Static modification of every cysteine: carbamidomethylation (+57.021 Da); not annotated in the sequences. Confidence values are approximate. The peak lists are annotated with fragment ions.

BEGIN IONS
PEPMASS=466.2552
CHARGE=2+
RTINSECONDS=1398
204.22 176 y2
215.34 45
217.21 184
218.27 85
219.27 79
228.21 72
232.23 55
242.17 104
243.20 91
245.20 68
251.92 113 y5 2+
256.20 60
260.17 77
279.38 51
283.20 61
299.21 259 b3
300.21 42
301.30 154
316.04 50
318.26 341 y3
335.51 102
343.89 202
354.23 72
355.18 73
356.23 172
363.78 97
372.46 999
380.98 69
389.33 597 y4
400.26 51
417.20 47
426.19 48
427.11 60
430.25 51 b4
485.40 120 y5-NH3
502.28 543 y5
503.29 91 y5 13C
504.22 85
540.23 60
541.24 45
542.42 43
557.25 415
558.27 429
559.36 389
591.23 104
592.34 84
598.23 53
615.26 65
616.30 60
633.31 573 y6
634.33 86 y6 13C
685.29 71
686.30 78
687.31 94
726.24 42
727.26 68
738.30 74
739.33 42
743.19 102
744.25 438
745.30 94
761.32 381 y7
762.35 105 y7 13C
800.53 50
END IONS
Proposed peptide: AVQMLANGK
Reliability: 99%
Also possible: -
Modified residues: none
Intensity explained: 35%
Backbone bonds with an ion: 6 of 8
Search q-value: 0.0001
Source protein: Glycine betaine transport ATP-binding protein OpuAA (opuAA, P46920)
Measured neutral mass: 930.496 Da
Order taken from the database: A1-V2, G8-K9

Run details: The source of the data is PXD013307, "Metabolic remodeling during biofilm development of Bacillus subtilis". The sample analysed here came from Bacillus subtilis subsp. subtilis NCIB 3610 = ATCC 6051 = DSM 10. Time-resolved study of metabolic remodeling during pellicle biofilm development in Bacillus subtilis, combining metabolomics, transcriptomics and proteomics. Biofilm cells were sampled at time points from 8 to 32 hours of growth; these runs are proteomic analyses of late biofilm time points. Recorded for this sample: strain: NCIB 3610; material: pellicle biofilm cells; time: 32 h. The digestion used trypsin. Fragmentation method: HCD. Fragment tolerance: 0.5 m/z.